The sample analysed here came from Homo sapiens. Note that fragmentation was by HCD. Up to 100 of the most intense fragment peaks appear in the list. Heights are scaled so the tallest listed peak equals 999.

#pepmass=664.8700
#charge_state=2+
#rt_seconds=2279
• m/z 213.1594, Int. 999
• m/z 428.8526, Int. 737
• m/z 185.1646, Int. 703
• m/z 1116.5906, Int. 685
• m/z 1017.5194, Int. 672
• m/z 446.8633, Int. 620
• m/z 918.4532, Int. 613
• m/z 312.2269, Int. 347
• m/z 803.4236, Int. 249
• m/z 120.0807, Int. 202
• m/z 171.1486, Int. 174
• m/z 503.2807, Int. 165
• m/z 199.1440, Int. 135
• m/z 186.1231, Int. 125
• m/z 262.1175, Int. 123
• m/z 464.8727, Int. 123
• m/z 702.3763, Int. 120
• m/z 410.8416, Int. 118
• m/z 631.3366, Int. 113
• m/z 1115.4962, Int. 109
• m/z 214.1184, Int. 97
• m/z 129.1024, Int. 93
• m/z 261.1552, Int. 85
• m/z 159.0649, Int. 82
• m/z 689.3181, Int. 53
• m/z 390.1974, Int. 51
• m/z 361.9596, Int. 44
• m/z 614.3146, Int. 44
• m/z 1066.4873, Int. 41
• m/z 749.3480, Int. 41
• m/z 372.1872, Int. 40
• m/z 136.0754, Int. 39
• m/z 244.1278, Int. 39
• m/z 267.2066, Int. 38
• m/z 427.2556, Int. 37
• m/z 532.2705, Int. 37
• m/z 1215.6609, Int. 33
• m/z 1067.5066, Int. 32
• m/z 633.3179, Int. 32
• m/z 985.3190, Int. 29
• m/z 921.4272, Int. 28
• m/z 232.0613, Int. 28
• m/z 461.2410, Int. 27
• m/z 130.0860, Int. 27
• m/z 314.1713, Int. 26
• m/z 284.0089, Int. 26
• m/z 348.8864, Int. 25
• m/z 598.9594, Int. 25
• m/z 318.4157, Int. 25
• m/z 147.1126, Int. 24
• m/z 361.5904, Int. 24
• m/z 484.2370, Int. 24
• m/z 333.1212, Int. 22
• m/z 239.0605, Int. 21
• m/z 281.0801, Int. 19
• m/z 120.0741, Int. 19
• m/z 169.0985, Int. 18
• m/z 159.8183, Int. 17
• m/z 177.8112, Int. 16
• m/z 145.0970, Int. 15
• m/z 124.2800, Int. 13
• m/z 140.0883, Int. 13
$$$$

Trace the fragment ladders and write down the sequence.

The neutral mass of the precursor (m/z 664.8700, 2+) is 1327.725 Da.

y series (read from the C-terminus; start 19.018, water plus a proton):
y1 147.1126: +128.0948 = K
y2 261.1552: +114.0426 = N
y3 390.1974: +129.0422 = E
y4 503.2807: +113.0833 = L/I
y5 631.3366: +128.0559 = Q
y6 702.3763: +71.0397 = A
y7 803.4236: +101.0473 = T
y8 918.4532: +115.0296 = D
y9 1017.5194: +99.0662 = V
y10 1116.5906: +99.0712 = V
y11 1215.6609: +99.0703 = V
End of the y ladder to MH+: 113.07 = L/I

b-ion ladder, read starting at the N-terminus, from a single proton (1.007):
b2 213.1594: +212.1521 = possibly L/I + V (order not shown)
b3 312.2269: +99.0675 = V

Matched peptide: LVVVDTAQIENK. Calculated mass: 1327.735 Da. The steps do not tell L from I, so the letters chosen there are not shown by the ladders.

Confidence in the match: fairly high, 90%
Interpreted peaks:
- y1 +K, 147.11
- y2 +N, 261.16
- y3 +E, 390.20
- y4 +I, 503.28
- y5 +Q, 631.34
- y6 +A, 702.38
- y7 +T, 803.42
- y8 +D, 918.45
- y9 +V, 1017.52
- y10 +V, 1116.59
- y11 +V, 1215.66
- b2 +LV, 213.16
- b3 +V, 312.23
- y1-H2O, 129.10
- y1-NH3, 130.09
- y2-NH3, 244.13
- y3-H2O, 372.19
- y5-NH3, 614.31
- a2, 185.16
- VV-CO internal, 171.15
- VV internal, 199.14
- VVD internal, 314.17